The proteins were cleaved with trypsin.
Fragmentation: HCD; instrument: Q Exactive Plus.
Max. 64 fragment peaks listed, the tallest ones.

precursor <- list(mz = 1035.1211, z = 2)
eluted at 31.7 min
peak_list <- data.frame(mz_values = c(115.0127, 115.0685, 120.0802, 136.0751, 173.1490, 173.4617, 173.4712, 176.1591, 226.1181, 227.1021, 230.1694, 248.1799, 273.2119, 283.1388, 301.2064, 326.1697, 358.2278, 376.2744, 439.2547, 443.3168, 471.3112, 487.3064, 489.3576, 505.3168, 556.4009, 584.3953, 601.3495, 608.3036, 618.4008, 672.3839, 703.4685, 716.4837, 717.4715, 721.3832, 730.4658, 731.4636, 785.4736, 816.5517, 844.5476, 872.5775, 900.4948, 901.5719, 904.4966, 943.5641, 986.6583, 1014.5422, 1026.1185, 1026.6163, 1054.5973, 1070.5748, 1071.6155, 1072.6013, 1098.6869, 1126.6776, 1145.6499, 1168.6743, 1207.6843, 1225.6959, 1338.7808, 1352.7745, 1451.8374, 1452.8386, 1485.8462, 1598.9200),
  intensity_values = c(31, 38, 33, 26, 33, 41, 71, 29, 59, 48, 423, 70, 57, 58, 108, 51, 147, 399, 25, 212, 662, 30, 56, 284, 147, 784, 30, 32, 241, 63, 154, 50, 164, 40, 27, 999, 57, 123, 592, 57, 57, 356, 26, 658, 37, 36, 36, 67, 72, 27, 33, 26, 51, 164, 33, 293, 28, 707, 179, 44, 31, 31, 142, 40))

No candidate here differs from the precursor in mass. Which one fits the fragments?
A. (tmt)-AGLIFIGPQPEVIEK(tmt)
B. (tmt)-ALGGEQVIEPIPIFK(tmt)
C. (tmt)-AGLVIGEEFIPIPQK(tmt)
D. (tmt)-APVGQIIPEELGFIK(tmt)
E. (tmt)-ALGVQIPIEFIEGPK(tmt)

(tmt)-AGLIFIGPQPEVIEK(tmt), labeled A. The b and y ions that match come to 21 for A, 4 for B, 6 for C, 3 for D and 4 for E.

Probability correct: 99%
Interpreted peaks: b5+ 731.4636; b4+ 584.3953; y9+ 1225.6959; b3+ 471.3112; y6+ 943.5641; b6+ 844.5476; tag ion 230.1694; y1+ 376.2744; b7+ 901.5719; y8+ 1168.6743; y2+ 505.3168; y3+ 618.4008; a3+ 443.3168; y10+ 1338.7808; b9+ 1126.6776; y4+ 717.4715; a5+ 703.4685; b2+ 358.2278; a4+ 556.4009; y11+ 1485.8462; a6+ 816.5517; b1+ 301.2064; y7-NH3+ 1054.5973; parent-NH3++ 1026.6163; internal PQ 226.1181; internal GPQ 283.1388; a1+ 273.2119; a9+ 1098.6869; internal PEV 326.1697; internal PE 227.1021; b11+ 1352.7745; y12+ 1598.9200; parent-H2O++ 1026.1185; F immonium 120.0802; y7+ 1071.6155; b12+ isotope 1452.8386; b12+ 1451.8374; y2-H2O+ 487.3064; y9-H2O+ 1207.6843; internal PEVI 439.2547